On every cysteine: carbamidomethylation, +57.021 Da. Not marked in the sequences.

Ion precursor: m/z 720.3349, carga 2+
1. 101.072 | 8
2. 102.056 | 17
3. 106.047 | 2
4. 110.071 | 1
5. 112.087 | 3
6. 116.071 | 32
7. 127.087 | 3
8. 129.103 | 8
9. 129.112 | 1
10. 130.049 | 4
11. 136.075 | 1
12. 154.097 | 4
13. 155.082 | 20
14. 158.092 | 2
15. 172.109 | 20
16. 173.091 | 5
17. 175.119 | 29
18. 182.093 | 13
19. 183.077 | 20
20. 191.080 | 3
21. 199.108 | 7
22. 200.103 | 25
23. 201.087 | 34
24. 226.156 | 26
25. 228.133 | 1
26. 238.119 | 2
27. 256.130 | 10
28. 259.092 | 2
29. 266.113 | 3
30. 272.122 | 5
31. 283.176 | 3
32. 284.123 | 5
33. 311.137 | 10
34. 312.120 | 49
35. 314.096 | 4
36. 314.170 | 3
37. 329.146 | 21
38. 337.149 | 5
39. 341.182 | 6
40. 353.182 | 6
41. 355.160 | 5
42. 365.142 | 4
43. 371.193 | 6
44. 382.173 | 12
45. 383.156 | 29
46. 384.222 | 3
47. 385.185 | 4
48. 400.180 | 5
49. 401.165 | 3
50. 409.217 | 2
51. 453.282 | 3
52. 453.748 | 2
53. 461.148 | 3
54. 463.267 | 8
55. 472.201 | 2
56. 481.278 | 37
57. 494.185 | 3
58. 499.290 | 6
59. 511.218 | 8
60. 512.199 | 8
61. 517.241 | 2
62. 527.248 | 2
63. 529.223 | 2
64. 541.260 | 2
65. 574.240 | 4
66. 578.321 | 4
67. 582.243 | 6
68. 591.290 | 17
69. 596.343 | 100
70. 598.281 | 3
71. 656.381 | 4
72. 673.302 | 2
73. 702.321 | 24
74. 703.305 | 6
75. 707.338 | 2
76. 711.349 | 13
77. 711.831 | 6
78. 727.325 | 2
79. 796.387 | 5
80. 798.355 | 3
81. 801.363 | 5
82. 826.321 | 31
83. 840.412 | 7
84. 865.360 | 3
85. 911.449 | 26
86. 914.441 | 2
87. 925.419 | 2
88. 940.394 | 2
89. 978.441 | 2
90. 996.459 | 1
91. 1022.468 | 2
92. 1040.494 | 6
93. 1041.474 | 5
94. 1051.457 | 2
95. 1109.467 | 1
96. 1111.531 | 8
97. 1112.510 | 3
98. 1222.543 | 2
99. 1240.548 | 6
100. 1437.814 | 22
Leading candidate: QAEAEAEDPKGPTP, probability 99%
Molecular formula: C60H94N16O25
Calculated mass: 1438.6576 Da
Precursor mass error: -1.6 ppm
Matched intensity: 70%
Bonds covered: 10 of 13
From protein: Transcriptional regulator (SRIMR7_19790, A0ABY3Z3Q5)
Organism: Streptomyces rimosus
Precursor neutral mass: 1438.655 Da
Stretches of unproven order: Q1-A2, E7-D8, P12-T13
Peak annotations: 596.34 y6, 312.12 b3-NH3, 481.28 y5-H2O, 201.09 AE internal, 116.07 y1, 826.32 b8-H2O, 383.16 b4-NH3, 226.16 PK internal, 911.45 y9, 200.10 b2, 329.15 b3, 172.11 a2, 183.08 b2-NH3, 155.08 GP internal, 102.06 E immonium, 182.09 b2-H2O, 382.17 b4-H2O, 311.14 b3-H2O, 256.13 GPT internal, 511.22 b5-H2O, 512.20 b5-NH3, 101.07 a1, 1111.53 y11, 840.41 y8, 199.11 y2-H2O, 371.19 y4, 711.83 precursor-NH3++, 499.29 y5, 1040.49 y10, 353.18 y4-H2O, 341.18 DPK internal, 400.18 b4, 173.09 AE-CO internal, 314.17 y3, 384.22 KGPT internal, 401.17 AEAE internal, 283.18 PKG internal, 127.09 GP-CO internal, 529.22 b5, 1022.47 y10-H2O, 1051.46 b10-H2O, 238.12 GPT-H2O internal, 1109.47 b11-NH3

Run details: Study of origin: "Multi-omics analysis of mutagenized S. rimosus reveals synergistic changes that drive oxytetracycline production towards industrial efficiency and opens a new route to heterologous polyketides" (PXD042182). Species of origin: Streptomyces rimosus subsp. rimosus. Sample details: material: cells. The proteins had been digested by trypsin. Instrument = Q Exactive HF. Note that fragments of known charge are reported as if singly charged.